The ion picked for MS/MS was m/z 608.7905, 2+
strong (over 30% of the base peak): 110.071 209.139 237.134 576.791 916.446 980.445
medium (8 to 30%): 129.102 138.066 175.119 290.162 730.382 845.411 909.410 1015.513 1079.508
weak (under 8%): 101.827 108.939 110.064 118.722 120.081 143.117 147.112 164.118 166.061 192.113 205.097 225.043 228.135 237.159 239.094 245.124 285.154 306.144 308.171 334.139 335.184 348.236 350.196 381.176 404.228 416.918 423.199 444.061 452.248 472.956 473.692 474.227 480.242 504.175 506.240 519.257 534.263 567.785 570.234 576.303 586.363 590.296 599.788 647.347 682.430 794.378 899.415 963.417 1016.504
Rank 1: HVADM[+15.9949]INSASR (confidence 0.99)
PTMs: oxidation on M5
Calculated monoisotopic mass: 1215.5666 Da
Precursor mass error: -0.1 ppm
Bond coverage: 7 of 10
Order not fixed by the main ion series: N7-S10
Fragment ions:
110.071	Imm-H
175.119	y1
209.139	a2
228.135	internal-IN
237.134	b2
245.124	y2-NH3
290.162	b3-H2O
308.171	b3
423.199	b4
534.263	y5
570.234	b5
576.791	p-CH4SO(2+)
599.788	p-H2O(2+)
647.347	y6
730.382	y7-CH4SO
794.378	y7
845.411	y8-CH4SO
909.410	y8
916.446	y9-CH4SO
963.417	y9-NH3
980.445	y9
1015.513	y10-CH4SO
1079.508	y10

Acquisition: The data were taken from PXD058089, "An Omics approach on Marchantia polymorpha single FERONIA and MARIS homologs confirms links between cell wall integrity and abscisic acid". Source organism: Marchantia polymorpha. The study compares Marchantia polymorpha knock-down mutants of the FERONIA homolog (Mpfer-1) and the MARIS homolog (Mpmri-1) with wild-type Tak-1 and Tak-2 by transcriptomics and proteomics. It asks how these cell wall integrity components regulate defense and abscisic acid responses. Sample conditions: run type: fraction series; material: thallus with rhizoids; pooled conditions: Tak-1, Tak-2, Mpfer-1, Mpmri-1; extract: strong cation exchange fractionation; fraction: SCX fraction 8. Digestion of the proteins employed trypsin. Instrument and fragmentation method: Q Exactive Plus, HCD.